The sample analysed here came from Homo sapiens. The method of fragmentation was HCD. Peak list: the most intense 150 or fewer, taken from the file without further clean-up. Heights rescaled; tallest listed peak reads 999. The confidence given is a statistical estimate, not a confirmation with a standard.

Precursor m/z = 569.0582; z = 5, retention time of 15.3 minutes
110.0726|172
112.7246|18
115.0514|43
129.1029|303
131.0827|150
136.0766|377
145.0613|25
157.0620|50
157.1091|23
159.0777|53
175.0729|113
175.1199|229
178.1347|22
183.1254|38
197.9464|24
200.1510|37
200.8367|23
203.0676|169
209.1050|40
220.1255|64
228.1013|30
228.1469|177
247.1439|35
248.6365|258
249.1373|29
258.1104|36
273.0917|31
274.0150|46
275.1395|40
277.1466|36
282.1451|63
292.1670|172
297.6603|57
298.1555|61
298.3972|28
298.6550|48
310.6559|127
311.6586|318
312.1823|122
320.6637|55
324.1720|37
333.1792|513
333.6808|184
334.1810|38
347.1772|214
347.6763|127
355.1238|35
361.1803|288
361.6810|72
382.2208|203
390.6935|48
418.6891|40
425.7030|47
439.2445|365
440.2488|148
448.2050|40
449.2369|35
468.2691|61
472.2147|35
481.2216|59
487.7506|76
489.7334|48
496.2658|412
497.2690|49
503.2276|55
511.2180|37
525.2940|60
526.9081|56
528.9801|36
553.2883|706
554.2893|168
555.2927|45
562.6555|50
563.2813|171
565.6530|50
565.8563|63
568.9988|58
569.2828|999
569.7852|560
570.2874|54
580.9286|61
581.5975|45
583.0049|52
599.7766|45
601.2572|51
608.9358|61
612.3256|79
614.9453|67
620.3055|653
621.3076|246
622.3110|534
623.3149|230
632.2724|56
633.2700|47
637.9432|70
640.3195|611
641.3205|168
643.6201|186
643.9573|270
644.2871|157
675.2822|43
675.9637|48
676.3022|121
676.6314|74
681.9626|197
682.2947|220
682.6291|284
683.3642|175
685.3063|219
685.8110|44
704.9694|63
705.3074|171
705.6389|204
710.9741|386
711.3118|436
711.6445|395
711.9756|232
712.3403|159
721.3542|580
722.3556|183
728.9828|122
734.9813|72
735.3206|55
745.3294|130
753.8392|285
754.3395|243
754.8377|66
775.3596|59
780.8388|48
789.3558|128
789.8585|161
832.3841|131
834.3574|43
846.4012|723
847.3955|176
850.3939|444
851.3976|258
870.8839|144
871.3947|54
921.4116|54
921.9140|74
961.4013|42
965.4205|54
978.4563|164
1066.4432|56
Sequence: RAPGGGGSASDSTYAHGNGYQETGGGHHR
Confidence: 99%
Mods: none
Chemical formula: C115H169N43O43
Explained intensity: 69%
From protein: E3 ubiquitin-protein ligase ZNRF1 (ZNRF1, Q8ND25)
Residues: 84-112
Organism: Homo sapiens
Order taken from the database: R1-A2, P3-G4, G17-N18, G19-Y20
Peaks accounted for: 175.1199 y(1)+; 312.1823 y(2)+; 449.2369 y(3)+; 563.2813 y(5)+; 282.1451 y(5)++; 620.3055 y(6)+; 310.6559 y(6)++; 721.3542 y(7)+; 361.1803 y(7)++; 850.3939 y(8)+; 425.7030 y(8)++; 978.4563 y(9)+; 489.7334 y(9)++; 599.7766 y(11)++; 685.3063 y(13)++; 753.8392 y(14)++; 789.3558 y(15)++; 870.8839 y(16)++; 580.9286 y(16)+++; 921.4116 y(17)++; 643.6201 y(18)+++; 681.9626 y(19)+++; 710.9741 y(20)+++; 228.1469 b(2)+; 382.2208 b(4)+; 439.2445 b(5)+; 220.1255 b(5)++; 496.2658 b(6)+; 248.6365 b(6)++; 553.2883 b(7)+; 277.1466 b(7)++; 640.3195 b(8)+; 320.6637 b(8)++; 157.1091 y(1)-H2O+; 832.3841 y(8)-H2O+; 481.2216 y(9)-NH3++; 676.3022 y(13)-H2O++; 745.3294 y(14)-NH3++; 780.8388 y(15)-NH3++; 622.3110 b(8)-H2O+; 311.6586 b(8)-H2O++; 347.1772 b(9)-H2O++; 390.6935 b(10)-H2O++; 448.2050 b(11)-H2O++; 200.1510 a(2)+; 468.2691 a(6)+; 525.2940 a(7)+; 612.3256 a(8)+; 565.6530 precursor-NH3^5; 115.0514 internal GG; 131.0827 internal SA-CO; 145.0613 internal GS; 159.0777 internal SA; 175.0729 internal SD-CO; 203.0676 internal SD; 209.1050 internal AH; 258.1104 internal QE; 110.0726 imm. H; 136.0766 imm. Y; 249.1373 b(6)++ 13C; 347.6763 b(9)-H2O++ 13C; 361.6810 y(7)++ 13C; 440.2488 b(5)+ 13C; 497.2690 b(6)+ 13C; 554.2893 b(7)+ 13C; 555.2927 b(7)+ 13C2; 565.8563 precursor-NH3^5 13C; 621.3076 y(6)+ 13C; 623.3149 b(8)-H2O+ 13C; 641.3205 b(8)+ 13C; 643.9573 y(18)+++ 13C; 644.2871 y(18)+++ 13C2; 682.2947 y(19)+++ 13C; 682.6291 y(19)+++ 13C2; 685.8110 y(13)++ 13C; 711.3118 y(20)+++ 13C; 711.6445 y(20)+++ 13C2; 711.9756 y(20)+++ 13C3; 722.3556 y(7)+ 13C; 754.3395 y(14)++ 13C; 754.8377 y(14)++ 13C2; 789.8585 y(15)++ 13C; 851.3976 y(8)+ 13C; 921.9140 y(17)++ 13C